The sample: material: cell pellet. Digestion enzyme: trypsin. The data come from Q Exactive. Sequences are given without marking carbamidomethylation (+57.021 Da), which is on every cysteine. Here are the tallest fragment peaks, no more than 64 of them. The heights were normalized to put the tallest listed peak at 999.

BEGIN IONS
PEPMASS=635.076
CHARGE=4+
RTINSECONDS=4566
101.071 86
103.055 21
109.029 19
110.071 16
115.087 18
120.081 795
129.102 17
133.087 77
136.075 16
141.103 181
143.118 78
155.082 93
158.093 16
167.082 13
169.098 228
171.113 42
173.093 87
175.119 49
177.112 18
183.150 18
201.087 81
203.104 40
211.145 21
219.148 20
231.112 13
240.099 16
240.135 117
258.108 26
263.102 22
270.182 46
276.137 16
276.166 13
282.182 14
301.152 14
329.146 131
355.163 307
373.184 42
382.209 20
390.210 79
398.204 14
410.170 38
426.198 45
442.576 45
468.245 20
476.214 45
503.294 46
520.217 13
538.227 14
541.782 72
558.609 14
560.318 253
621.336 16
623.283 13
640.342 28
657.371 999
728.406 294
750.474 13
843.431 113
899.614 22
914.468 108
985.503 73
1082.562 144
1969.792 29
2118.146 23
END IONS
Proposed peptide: AEQFFDSTFVGILPAADAPGINTR
Confidence: firm, 99%
Close rivals: none close
Mods: none | Monoisotopic mass: 2536.2598 Da | Bond coverage: 15 of 23 | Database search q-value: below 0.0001 | Measured neutral mass: 2536.275 Da
Annotated peaks:
175.119  y1 +R
276.166  y2 +T
390.210  y3 +N
503.294  y4 +I
560.318  y5 +G
657.371  y6 +P
728.406  y7 +A
843.431  y8 +D
914.468  y9 +A
985.503  y10 +A
1082.562  y11 +P
541.782  y11^2
201.087  b2 +AE
329.146  b3 +Q
476.214  b4 +F
623.283  b5 +F
158.093  y1-NH3
373.184  y3-NH3
640.342  y6-NH3
173.093  a2
301.152  a3
141.103  internal PA-CO
143.118  internal GI-CO
155.082  internal PG
169.098  internal PA
171.113  internal GI
183.150  internal LP-CO
211.145  internal LP
240.099  internal EQ-H2O
240.135  internal PAA
258.108  internal EQ
263.102  internal FD
270.182  internal VGI
276.137  internal QF
282.182  internal LPA
355.163  internal PAAD
382.209  internal PGIN
410.170  internal FFD
426.198  internal PAADA
538.227  internal QFFD
101.071  imm Q
120.081  imm F